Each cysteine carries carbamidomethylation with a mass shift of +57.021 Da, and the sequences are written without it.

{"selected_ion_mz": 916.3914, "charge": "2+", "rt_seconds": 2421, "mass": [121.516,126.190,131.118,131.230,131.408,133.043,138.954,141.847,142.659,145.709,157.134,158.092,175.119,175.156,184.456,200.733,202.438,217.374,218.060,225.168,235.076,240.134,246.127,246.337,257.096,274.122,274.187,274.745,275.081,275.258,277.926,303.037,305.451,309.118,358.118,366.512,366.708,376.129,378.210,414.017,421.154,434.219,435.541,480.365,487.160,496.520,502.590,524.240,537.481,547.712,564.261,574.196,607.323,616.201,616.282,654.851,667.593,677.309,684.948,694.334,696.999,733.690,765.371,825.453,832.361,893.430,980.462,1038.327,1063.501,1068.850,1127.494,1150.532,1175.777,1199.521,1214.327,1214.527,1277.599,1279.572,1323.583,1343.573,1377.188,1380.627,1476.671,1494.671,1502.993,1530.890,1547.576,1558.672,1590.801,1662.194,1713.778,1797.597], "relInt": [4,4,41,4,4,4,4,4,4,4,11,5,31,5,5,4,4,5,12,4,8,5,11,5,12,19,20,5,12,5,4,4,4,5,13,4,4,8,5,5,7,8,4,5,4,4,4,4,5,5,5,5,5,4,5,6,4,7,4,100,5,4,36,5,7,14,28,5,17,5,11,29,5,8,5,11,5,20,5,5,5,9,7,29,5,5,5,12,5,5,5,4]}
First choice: LCGGTESM(ox)SQAPYCVR
Confidence: 0.99
Close rivals: n/a
Formula: C73H118N22O27S3; Theoretical neutral mass: 1830.7699 Da; Intensity explained: 54%; Protein match: 3-ketoacyl-CoA thiolase, mitochondrial (ACAA2, P42765); Residues: 115-130
Explained peaks:
133.043 imm C(cam)
158.092 y1-NH3
175.119 y1
246.127 a2
274.122 b2
274.187 y2
275.081 int CGG
376.129 int CGGT
421.154 int PYC
434.219 y3
677.309 y5-NH3
694.334 y5
765.371 y6
893.430 y7
980.462 y8
1063.501 y9-CH4SO
1127.494 y9
1150.532 y10-CH4SO
1214.527 y10
1279.572 y11-CH4SO
1343.573 y11
1380.627 y12-CH4SO
1494.671 y14-CH4SO
1558.672 y14

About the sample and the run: The sample under study is from Homo sapiens. Ions fragmented via HCD.